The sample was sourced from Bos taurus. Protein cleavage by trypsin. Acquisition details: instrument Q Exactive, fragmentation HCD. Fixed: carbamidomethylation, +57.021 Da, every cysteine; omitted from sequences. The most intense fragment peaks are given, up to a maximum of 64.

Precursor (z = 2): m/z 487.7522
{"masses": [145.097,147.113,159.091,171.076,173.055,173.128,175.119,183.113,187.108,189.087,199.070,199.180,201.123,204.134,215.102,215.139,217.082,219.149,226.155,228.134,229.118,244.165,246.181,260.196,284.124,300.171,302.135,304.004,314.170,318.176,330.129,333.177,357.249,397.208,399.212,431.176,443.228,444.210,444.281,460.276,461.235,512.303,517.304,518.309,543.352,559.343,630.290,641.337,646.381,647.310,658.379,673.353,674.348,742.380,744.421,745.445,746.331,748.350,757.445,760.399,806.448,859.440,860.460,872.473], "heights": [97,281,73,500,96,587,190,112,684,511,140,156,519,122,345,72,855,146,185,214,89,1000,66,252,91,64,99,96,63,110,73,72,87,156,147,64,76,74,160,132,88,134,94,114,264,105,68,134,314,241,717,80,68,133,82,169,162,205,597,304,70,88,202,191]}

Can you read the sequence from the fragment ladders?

A neutral mass of 973.490 Da follows from the precursor at m/z 487.7522 with charge 2+.

From the C-terminus, the y series, with water plus one proton (19.018) as its origin:
y1 147.113: +128.095 = K
y2 204.134: +57.021 = G
y3 333.177: +129.043 = E
y4 461.235: +128.058 = Q
y5 647.310: +186.075 = W
y6 760.399: +113.089 = L/I
Last y ion to whole peptide (MH+): 214.10 = tentatively D + V, order unknown

These singly charged ions give only part of the sequence: [214.10 Da]LWQEGK. Read L as L or I.

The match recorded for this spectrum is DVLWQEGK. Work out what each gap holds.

214.10 Da is DV, whose residues add up to 214.095.
Whole peptide: calculated 973.487 Da, measured 973.490.

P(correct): 0.99
Annotation: 147.113 y1, 204.134 y2, 333.177 y3, 461.235 y4, 647.310 y5, 760.399 y6, 215.102 b2, 443.228 y4-H2O, 444.210 y4-NH3, 630.290 y5-NH3, 187.108 a2, 159.091 imm(W)
Another precursor seems to contribute: TDVDVSLPK (2+, m/z 487.26): 217.082 b2, 244.165 y2, 357.249 y3, 431.176 b4, 444.281 y4, 543.352 y5, 658.379 y6, 757.445 y7, 872.473 y8